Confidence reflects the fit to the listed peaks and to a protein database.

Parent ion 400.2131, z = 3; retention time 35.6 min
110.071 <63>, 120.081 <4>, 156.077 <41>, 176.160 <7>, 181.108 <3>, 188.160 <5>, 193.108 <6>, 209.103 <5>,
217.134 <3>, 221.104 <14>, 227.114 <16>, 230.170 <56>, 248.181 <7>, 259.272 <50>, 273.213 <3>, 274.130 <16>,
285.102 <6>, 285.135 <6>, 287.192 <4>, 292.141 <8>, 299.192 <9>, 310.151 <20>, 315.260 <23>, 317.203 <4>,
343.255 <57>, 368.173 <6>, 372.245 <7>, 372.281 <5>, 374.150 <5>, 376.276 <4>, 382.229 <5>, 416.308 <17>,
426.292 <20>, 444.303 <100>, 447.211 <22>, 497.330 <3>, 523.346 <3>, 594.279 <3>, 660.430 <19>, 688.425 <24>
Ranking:
1. (+229.16)-LTPFHM(+15.99)AH, confident
PTMs: a TMT 6/10/11-plex tag on the N-terminus and oxidation on M6 | Formula: C52[13C]4H84N13[15N]O13S | Calculated mass: 1197.6168 Da | Precursor error: +0.6 ppm | Cleavages seen: 6 of 7 | Specificity: one end was not made by the enzyme
Ion assignments: 110.071 imm(H), 120.081 imm(F), 156.077 y1, 209.103 y2-H2O, 227.114 y2, 230.170 cleaved tag, 285.102 HM(+15.99) internal, 285.135 FH internal, 310.151 y3-CH4SO, 315.260 a1, 343.255 b1, 374.150 y3, 416.308 a2, 426.292 b2-H2O, 444.303 b2, 447.211 y4-CH4SO, 523.346 b3-H2O, 594.279 y5-CH4SO, 660.430 a4, 688.425 b4

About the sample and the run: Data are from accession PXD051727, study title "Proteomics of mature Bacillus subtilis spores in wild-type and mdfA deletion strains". This one is from Bacillus subtilis PY79. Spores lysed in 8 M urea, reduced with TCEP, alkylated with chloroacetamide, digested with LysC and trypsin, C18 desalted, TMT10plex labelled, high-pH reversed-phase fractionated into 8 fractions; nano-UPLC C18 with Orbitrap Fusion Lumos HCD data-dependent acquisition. Sample details: strain: PY79; material: mature spores; extract: high pH reversed-phase peptide fraction; fraction: 5. Proteolysis: trypsin.